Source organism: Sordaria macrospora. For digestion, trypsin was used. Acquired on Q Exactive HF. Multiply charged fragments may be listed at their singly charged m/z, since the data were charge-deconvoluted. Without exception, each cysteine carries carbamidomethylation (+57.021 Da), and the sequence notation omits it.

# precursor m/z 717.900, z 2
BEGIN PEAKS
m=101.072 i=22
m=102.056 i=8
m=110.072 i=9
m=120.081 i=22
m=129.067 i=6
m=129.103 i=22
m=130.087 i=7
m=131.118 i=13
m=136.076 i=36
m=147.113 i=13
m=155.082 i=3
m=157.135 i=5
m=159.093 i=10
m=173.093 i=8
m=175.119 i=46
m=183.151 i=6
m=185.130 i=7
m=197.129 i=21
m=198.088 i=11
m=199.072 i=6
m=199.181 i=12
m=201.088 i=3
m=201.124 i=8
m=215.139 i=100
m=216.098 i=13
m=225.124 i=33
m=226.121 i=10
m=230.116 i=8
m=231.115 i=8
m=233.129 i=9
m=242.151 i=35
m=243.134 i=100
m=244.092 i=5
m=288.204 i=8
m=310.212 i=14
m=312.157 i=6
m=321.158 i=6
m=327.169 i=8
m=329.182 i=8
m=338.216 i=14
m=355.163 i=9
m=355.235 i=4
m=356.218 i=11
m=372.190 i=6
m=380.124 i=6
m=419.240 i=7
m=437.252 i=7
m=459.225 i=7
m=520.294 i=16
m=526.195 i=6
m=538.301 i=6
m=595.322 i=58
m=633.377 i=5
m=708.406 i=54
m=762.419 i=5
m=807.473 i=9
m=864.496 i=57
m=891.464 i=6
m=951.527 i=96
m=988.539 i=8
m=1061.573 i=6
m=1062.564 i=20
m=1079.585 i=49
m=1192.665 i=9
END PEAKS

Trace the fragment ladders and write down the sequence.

With m/z 717.900 and charge 2+, the precursor has a neutral mass of 1433.785 Da.

The y-ion series, read from the C-terminus, with a start of 19.018 (water plus a proton):
y1 175.119: +156.101 = R
y3 437.252: +262.133 = possibly V + Y (order not shown)
y4 538.301: +101.049 = T
y5 595.322: +57.021 = G
y6 708.406: +113.084 = L/I
y7 807.473: +99.067 = V
y8 864.496: +57.023 = G
y9 951.527: +87.031 = S
y10 1079.585: +128.058 = Q
y11 1192.665: +113.080 = L/I
The whole peptide (MH+) lies 242.13 above the last y ion, matching possibly E + L/I, or K + N (order not shown)

From the N-terminus, the b series, with one proton (1.007) as its origin:
b2 243.134: +242.127 = possibly E + L/I, or K + N (order not shown)
b3 356.218: +113.084 = L/I

Combined: <242.127>LQSGVLGT<262.133>R. These steps give only the mass of each gap. L stands for leucine or isoleucine, which have the same mass.

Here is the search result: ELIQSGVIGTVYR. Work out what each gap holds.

- EL: calculated 242.127, observed 242.127
- VY: calculated 262.132, observed 262.133
Total: 1433.788 Da calculated, 1433.785 Da from the precursor.

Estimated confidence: confident, 99%
Fragment annotation: 215.14 is a(2), 243.13 is b(2), 951.53 is y(9), 595.32 is y(5), 864.50 is y(8), 708.41 is y(6), 1079.59 is y(10), 175.12 is y(1), 136.08 is imm(Y), 242.15 is internal IQ, 225.12 is b(2)-H2O, 101.07 is imm(Q), 1062.56 is y(10)-NH3, 520.29 is y(4)-H2O, 216.10 is internal QS, 198.09 is internal QS-H2O, 356.22 is b(3), 807.47 is y(7), 1192.67 is y(11), 201.12 is internal TV, 329.18 is internal IQS, 102.06 is a(1), 437.25 is y(3), 419.24 is y(3)-H2O, 321.16 is y(2)-NH3, 1061.57 is y(10)-H2O, 372.19 is internal QSGV, 538.30 is y(4), 355.24 is internal LIQ